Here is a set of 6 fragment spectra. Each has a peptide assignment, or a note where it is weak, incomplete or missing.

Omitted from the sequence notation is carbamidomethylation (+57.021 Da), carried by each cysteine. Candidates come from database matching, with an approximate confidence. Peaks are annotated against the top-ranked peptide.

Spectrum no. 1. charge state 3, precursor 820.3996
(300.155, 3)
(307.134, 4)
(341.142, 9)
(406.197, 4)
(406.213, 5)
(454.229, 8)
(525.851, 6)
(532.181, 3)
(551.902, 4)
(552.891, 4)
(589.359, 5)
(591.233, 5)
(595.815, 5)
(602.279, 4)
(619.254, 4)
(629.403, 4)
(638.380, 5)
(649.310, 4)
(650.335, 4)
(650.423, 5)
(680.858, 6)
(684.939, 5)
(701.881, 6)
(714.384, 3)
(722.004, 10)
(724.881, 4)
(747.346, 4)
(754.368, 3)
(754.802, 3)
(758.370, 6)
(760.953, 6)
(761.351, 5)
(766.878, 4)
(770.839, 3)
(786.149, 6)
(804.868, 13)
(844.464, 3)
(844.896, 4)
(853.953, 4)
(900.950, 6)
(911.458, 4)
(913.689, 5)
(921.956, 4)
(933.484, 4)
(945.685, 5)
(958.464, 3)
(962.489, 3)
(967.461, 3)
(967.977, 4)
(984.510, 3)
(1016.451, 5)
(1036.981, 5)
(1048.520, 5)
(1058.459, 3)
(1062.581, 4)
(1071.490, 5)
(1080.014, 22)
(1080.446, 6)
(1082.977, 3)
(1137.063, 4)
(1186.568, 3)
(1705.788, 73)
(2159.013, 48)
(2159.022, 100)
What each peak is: no assignments
Top candidate: not identified
Observed mass: 2458.177 Da

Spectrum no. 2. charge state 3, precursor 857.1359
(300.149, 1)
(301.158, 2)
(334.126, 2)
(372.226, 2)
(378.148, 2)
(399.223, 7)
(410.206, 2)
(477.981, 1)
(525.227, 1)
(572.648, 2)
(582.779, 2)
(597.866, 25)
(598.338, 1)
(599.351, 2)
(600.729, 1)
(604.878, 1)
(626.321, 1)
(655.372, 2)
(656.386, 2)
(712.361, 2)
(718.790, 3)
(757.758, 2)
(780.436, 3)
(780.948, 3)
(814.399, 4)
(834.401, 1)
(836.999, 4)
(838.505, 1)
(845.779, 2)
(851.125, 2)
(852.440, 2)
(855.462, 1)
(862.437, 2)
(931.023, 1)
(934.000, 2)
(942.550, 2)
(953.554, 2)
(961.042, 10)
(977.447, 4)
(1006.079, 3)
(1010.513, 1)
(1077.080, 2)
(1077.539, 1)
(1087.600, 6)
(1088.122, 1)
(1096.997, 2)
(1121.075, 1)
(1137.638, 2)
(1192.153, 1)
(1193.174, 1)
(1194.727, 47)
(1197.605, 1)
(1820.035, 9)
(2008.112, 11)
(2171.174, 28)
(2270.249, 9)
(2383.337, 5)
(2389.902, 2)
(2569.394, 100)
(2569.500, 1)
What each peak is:
1194.727  y11
597.866  y11^2
655.372  y12^2 +D
780.436  y14^2 +LH
836.999  y15^2 +L
1820.035  y16 +F
961.042  y17^2 +T
2008.112  y18 +S
2171.174  y19 +Y
2270.249  y20 +V
2383.337  y21 +L
1192.153  y21^2
300.149  b3 +DAL
399.223  b4 +V
1010.513  b9
1077.080  y19-H2O^2
851.125  precursor-H2O^3
2569.394  precursor
Top candidate: DALVYSTFLLHDPRPVSGLSILR
How sure: 0.90
Source protein: Zona pellucida sperm-binding protein 3 (Zp3, P10761) | Observed mass: 2568.386 Da

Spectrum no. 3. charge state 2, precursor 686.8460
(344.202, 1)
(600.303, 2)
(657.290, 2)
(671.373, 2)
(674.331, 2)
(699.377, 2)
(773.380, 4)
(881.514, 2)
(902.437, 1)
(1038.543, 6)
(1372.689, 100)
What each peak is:
674.331  y5
902.437  y7 +EV
600.303  b5
699.377  b6 +V
1038.543  b9 +PIE
657.290  y5-NH3
344.202  a3
1372.689  precursor
Top candidate: TNRVEVPIECR
How sure: 0.90
Source protein: Zona pellucida sperm-binding protein 3 (Zp3, P10761) | Observed mass: 1371.677 Da

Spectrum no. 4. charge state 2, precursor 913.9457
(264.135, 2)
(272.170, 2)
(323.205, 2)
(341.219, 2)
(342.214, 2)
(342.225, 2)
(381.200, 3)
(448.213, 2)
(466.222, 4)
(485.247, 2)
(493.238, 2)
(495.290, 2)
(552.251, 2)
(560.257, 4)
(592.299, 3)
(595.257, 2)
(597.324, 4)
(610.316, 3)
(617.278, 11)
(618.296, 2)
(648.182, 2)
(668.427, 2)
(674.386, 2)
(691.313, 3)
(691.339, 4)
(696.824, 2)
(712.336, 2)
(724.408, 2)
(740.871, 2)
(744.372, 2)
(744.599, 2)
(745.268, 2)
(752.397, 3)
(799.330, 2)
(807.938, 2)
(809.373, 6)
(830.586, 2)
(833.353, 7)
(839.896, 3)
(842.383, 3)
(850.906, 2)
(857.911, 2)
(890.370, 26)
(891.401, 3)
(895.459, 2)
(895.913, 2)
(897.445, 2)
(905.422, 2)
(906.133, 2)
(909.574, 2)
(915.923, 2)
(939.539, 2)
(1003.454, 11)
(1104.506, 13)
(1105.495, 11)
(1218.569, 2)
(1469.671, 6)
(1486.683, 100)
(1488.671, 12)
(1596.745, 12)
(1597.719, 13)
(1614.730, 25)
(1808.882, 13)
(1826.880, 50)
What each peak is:
272.170  y2 +PR
560.257  y4 +CQ
617.278  y5 +G
833.353  y7 +SE
890.370  y8 +G
1003.454  y9 +L
1104.506  y10 +T
1486.683  y14
1614.730  y15 +Q
341.219  b3 +LVQ
495.290  b5 +PG
610.316  b6 +D
1469.671  y14-NH3
1596.745  y15-H2O
1597.719  y15-NH3
323.205  b3-H2O
592.299  b6-H2O
597.324  internal PGDLTL
Top candidate: LVQPGDLTLGSEGCQPR
How sure: 0.99
Source protein: Zona pellucida sperm-binding protein 3 (Zp3, P10761) | Observed mass: 1825.877 Da

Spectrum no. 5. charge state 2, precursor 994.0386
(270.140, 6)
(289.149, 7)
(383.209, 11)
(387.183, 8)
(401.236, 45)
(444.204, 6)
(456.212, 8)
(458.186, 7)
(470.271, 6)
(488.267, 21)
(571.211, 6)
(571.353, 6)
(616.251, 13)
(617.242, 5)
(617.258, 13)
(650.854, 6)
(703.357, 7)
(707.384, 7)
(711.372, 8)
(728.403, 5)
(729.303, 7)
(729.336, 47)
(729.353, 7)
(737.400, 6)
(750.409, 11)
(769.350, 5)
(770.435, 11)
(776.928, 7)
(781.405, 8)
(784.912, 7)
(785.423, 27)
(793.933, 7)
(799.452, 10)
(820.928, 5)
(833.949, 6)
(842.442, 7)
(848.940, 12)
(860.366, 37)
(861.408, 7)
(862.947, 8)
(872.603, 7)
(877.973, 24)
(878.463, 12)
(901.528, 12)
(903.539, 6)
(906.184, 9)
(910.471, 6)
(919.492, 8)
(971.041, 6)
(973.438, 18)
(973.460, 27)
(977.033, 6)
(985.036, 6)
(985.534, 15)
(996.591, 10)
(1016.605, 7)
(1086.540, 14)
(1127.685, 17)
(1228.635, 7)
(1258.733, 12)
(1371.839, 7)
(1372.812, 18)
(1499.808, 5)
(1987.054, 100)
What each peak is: no assignments
Top candidate: none found
Observed mass: 1986.063 Da

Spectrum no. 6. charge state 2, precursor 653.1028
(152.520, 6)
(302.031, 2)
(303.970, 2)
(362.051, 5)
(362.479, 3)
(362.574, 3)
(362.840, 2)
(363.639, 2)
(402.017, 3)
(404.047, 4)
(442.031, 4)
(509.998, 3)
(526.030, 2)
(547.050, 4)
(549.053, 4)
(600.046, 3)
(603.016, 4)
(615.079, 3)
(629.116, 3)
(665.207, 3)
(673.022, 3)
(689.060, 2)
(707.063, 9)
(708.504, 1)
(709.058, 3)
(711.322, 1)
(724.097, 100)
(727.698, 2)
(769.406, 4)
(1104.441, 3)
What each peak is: no assignments
Top candidate: unknown
Observed mass: 1304.191 Da

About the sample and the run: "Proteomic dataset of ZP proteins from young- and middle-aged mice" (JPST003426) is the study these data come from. This one is from Mus musculus. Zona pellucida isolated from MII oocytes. Peptides were generated by digestion with trypsin.